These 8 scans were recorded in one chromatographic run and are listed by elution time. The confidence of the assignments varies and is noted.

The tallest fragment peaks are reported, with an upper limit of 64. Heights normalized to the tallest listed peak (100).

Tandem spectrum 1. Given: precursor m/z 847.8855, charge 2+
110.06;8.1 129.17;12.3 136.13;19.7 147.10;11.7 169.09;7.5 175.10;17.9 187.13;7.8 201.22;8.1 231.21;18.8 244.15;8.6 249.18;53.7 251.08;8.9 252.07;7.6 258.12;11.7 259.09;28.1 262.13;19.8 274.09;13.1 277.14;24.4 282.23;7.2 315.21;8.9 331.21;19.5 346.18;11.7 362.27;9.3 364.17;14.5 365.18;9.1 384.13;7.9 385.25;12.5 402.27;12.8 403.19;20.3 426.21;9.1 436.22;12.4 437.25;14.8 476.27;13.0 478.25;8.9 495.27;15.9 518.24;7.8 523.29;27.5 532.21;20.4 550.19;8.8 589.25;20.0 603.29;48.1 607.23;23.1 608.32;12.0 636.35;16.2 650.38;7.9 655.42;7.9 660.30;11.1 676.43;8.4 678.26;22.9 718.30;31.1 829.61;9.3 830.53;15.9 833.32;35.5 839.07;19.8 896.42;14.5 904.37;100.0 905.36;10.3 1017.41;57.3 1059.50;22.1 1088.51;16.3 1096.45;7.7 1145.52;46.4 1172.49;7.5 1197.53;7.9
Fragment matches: imm. Y = 136.13 | y1 = 175.10 | y2-H2O = 244.15 | a2 = 249.18 | b2-H2O = 259.09 | y2 = 262.13 | b2 = 277.14 | b3-H2O = 346.18 | b3 = 364.17 | b4-H2O = 403.19 | y5 or b5-H2O = 532.21 | b5 = 550.19 | b6-H2O = 589.25 | y6 = 603.29 | b6 = 607.23 | b6 isotope = 608.32 | a7 = 650.38 | b7-H2O = 660.30 | b7 = 678.26 | y7 = 718.30 | y8 = 833.32 | parent-H2O^2 = 839.07 | y9 = 904.37 | y9 isotope = 905.36 | y10 = 1017.41 | y11 = 1088.51 | y12 = 1145.52
Call: [Acetyl]-AYSGEGAIADDAGNVSR
P(correct): 85%
Other contenders: none of these (15%)
Monoisotopic mass: 1693.7544 Da | Explained intensity: 62% | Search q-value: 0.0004

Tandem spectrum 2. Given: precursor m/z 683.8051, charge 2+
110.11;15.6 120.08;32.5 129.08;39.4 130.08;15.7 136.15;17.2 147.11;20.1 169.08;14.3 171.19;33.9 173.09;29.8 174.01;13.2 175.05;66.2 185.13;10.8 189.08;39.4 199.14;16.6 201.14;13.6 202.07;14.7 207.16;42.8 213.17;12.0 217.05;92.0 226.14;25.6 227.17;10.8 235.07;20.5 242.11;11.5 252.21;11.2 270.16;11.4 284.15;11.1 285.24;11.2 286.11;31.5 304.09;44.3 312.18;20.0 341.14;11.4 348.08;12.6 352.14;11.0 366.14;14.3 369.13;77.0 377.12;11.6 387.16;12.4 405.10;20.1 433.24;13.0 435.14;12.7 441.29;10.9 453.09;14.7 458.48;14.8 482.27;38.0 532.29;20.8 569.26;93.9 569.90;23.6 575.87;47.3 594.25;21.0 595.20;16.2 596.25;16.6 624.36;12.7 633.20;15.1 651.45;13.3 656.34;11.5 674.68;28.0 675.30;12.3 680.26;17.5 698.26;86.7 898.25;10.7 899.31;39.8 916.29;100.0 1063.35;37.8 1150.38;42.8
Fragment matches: imm. H = 110.11 | imm. F = 120.08 | y1 = 175.05 | a2 = 189.08 | b2 = 217.05 | y5^2 = 285.24 | b3-H2O = 286.11 | b3 = 304.09 | y2 = 312.18 | y3-NH3 = 352.14 | y3 = 369.13 | y4 = 482.27 | y8^2 = 532.29 | y5 = 569.26 | y9^2 = 575.87 | y10^2 = 633.20 | parent-H2O^2 = 674.68 | y6-H2O = 680.26 | y6 = 698.26 | y7 = 916.29 | y8 = 1063.35 | y9 = 1150.38
Call: TDSFW[Dioxidation]ESLGHR
P(correct): 90%
Other contenders: none
Monoisotopic mass: 1365.5949 Da | Explained intensity: 57% | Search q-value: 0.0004 | Protein match: Uncharacterized protein (SPN3US_0185, G5DES8) | Protein positions: 193-203

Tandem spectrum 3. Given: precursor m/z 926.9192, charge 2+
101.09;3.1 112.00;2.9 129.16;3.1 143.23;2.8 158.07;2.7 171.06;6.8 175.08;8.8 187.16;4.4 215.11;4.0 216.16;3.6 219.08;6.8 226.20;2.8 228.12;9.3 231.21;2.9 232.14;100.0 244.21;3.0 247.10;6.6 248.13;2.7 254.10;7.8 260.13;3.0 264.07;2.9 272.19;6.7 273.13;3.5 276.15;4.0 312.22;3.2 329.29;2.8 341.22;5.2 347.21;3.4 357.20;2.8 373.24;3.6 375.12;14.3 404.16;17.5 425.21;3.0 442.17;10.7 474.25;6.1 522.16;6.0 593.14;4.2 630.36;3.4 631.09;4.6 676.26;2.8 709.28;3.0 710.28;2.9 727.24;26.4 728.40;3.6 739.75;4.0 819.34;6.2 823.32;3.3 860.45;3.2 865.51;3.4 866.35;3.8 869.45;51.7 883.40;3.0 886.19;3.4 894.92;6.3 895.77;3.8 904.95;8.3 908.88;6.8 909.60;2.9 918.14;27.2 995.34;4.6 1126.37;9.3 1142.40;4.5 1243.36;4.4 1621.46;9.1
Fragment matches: y1-NH3 = 158.07 | y1 = 175.08 | y2-NH3 = 215.11 | a2 = 219.08 | y2 = 232.14 | b2 = 247.10 | b3-H2O = 357.20 | b3 = 375.12 | y4 = 404.16 | y8^2 = 442.17 | b4 = 522.16 | b5 = 593.14 | y6 = 630.36 | b6-H2O = 676.26 | y7-H2O = 709.28 | y7 = 727.24 | y7 isotope = 728.40 | y13^2 = 739.75 | b7-H2O = 823.32 | y8-H2O = 865.51 | y8-NH3 = 866.35 | y15^2 = 869.45 | y8 = 883.40 | parent-H2O^2 = 918.14 | y9-NH3 = 995.34 | b9 = 1126.37 | y10-NH3 = 1142.40
Call: DMQFATFQ[Deamidated]RPPEGDGR
P(correct): 99%
Other contenders: none
Monoisotopic mass: 1851.8210 Da | Explained intensity: 67% | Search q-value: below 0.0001 | Protein match: Putative major capsid protein (SPN3US_0075, G5DEG8) | Protein positions: 321-336

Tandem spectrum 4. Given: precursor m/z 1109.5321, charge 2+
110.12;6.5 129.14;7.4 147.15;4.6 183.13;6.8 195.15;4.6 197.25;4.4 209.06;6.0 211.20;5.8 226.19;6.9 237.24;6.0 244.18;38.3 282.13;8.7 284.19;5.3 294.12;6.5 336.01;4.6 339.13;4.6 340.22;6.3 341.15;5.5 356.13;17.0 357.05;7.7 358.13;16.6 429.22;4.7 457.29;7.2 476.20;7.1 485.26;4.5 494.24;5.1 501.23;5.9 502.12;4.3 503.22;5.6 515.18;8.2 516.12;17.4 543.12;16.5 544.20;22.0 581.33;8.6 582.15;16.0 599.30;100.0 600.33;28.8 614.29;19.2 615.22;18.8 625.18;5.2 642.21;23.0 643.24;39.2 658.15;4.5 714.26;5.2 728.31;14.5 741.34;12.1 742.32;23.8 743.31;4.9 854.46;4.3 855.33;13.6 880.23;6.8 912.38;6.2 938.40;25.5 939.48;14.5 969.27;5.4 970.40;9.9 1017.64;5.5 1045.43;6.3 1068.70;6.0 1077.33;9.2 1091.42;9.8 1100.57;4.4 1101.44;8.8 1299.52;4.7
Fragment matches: imm. H = 110.12 | y1-H2O = 129.14 | y1 = 147.15 | y2-H2O = 226.19 | y2 = 244.18 | y3-H2O = 340.22 | y3 = 358.13 | y5-NH3 = 485.26 | a5 = 516.12 | b5 = 544.20 | y6-H2O = 581.33 | y6-NH3 = 582.15 | y6 = 599.30 | y6 isotope = 600.33 | b6-H2O = 625.18 | b6 = 643.24 | a7 = 714.26 | y7 = 728.31 | b7 = 742.32 | b7 isotope = 743.31 | b8 = 855.33 | y9 = 938.40 | y9 isotope = 939.48 | b9 = 970.40 | y10 = 1101.44
Call: GQ[Deamidated]YGHVVIDM[Oxidation]YPLEPGSNPK
P(correct): 60%
Other contenders: GQYGHVVIDM[Oxidation]YPLEPGSNPK with an M+1 precursor (35%)
Deamidation and a 13C precursor both add about 1 Da.

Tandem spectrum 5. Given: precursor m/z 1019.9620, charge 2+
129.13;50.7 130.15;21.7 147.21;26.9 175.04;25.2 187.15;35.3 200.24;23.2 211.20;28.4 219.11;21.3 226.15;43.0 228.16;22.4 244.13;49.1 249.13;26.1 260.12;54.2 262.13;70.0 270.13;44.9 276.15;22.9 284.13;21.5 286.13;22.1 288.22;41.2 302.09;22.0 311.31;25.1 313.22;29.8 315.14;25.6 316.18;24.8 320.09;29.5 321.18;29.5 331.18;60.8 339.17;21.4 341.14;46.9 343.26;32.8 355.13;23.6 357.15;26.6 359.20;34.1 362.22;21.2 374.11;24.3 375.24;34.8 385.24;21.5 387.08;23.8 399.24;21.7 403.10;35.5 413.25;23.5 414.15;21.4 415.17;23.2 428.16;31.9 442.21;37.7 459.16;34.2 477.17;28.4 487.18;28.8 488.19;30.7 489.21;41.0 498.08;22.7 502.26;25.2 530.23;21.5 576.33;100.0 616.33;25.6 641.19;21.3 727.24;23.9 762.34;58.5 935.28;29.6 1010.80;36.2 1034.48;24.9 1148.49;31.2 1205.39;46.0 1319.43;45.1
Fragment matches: y1-H2O = 129.13 | y1 = 147.21 | b2 = 187.15 | y2-H2O = 244.13 | a3 = 260.12 | y2 = 262.13 | b3-H2O = 270.13 | b3 = 288.22 | a4 = 331.18 | b4-H2O = 341.14 | y3-H2O = 357.15 | b4 = 359.20 | y3 = 375.24 | b5-H2O = 488.19 | y4 = 489.21 | y5 = 576.33 | y6 = 762.34 | parent-H2O^2 = 1010.80 | y8-NH3 = 1034.48 | y9 = 1148.49 | y10 = 1205.39 | y11 = 1319.43
Call: GETAM[Oxidation]TINGPW[Dioxidation]AWSNIDK
P(correct): 85%
Other contenders: none of these (15%)
Monoisotopic mass: 2037.9102 Da | Explained intensity: 48% | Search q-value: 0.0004

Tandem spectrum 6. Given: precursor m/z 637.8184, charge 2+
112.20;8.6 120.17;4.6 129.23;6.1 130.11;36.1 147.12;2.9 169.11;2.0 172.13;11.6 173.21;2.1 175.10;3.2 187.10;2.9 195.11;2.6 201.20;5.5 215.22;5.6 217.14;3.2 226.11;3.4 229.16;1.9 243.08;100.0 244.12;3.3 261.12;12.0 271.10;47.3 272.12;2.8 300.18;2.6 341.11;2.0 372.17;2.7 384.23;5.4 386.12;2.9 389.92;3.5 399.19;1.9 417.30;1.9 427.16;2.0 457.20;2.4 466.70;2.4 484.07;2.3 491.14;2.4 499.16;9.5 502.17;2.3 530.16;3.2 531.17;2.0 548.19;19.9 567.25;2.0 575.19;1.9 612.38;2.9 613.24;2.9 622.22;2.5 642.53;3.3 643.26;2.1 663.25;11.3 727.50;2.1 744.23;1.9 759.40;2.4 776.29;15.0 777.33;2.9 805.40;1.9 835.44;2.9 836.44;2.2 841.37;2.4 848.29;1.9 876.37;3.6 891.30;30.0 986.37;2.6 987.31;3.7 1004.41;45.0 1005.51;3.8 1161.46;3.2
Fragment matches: a1 = 112.20 | y1-NH3 = 130.11 | y1 = 147.12 | a2 or y2-H2O = 243.08 | y2 = 261.12 | b2 = 271.10 | y3-H2O = 372.17 | b3 = 384.23 | y4 = 491.14 | b4 = 499.16 | y5-H2O = 530.16 | y5 = 548.19 | b5 = 612.38 | y6 = 663.25 | y7 = 776.29 | y7 isotope = 777.33 | y8 = 891.30 | y9-NH3 = 987.31 | y9 = 1004.41 | y9 isotope = 1005.51
Call: [Delta:H(2)C(2)]-IMIDLDGTENK
P(correct): 80%
Other contenders: none of these (20%)

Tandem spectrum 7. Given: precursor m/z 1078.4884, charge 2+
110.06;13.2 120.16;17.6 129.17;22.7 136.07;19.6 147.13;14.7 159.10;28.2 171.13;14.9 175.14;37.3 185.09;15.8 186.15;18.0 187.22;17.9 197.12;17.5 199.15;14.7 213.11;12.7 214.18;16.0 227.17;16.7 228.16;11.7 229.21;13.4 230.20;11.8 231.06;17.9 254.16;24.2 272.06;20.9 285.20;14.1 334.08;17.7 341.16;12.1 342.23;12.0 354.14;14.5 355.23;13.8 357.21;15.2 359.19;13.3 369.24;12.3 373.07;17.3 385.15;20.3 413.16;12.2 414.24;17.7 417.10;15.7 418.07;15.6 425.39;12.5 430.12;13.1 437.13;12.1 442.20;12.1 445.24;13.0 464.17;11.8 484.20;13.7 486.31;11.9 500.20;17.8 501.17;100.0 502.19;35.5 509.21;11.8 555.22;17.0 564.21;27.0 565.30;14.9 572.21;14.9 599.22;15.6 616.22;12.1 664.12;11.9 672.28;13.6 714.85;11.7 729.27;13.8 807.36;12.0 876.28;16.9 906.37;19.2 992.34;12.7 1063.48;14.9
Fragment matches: imm. F = 120.16 | imm. W = 159.10 | y1 = 175.14 | b2-H2O = 213.11 | b2 = 231.06 | y2-H2O = 272.06 | b3 = 417.10 | y4-NH3 = 484.20 | y4 = 501.17 | y4 isotope = 502.19 | b4 = 564.21 | y5-NH3 = 599.22 | y5 = 616.22 | y6 = 729.27 | y7 or b7-NH3 = 876.28
Call: TEWM[Oxidation]VTESLADFLDPNDR with an M+1 precursor
P(correct): 90%
Other contenders: none
Monoisotopic mass: 2153.9576 Da | Explained intensity: 35% | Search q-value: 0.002

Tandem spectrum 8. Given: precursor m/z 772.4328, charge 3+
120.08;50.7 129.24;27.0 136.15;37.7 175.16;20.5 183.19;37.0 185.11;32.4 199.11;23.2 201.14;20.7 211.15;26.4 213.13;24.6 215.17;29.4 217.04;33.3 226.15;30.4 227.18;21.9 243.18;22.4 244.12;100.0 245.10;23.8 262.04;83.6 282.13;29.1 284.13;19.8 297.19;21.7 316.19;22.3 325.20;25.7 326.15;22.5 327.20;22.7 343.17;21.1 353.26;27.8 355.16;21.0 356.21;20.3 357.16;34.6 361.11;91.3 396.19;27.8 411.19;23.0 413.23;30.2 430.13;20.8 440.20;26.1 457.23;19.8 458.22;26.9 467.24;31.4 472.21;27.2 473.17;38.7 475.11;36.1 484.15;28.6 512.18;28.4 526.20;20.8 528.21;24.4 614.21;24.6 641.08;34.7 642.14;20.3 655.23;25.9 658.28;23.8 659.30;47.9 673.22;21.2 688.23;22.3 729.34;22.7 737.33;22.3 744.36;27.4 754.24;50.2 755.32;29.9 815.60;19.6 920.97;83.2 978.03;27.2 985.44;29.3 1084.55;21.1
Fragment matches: imm. F = 120.08 | y2-H2O = 226.15 | y2 = 244.12 | b2 = 262.04 | b3-H2O or b6^2 = 343.17 | y3 = 357.16 | b3 = 361.11 | b4 = 475.11 | y6 = 658.28 | y13^2 = 688.23 | y7 = 729.34 | y18^2 = 920.97 | y19^2 = 978.03 | y9 = 985.44
Call: M[Oxidation]NVNPLAALSGFVAK[Carbamidomethyl]ASTILPK
P(correct): 70%
Other contenders: none of these (30%)

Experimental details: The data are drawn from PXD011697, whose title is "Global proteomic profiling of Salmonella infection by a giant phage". Source species: Salmonella phage SPN3US. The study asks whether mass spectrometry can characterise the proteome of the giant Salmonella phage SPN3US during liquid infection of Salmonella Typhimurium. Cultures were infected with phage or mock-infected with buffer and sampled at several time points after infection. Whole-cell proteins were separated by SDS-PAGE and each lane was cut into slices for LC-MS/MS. Proteins were cut into peptides with trypsin. MS instrument: Orbitrap Fusion Lumos. Fragment masses are of low resolution, good to about 0.5 m/z.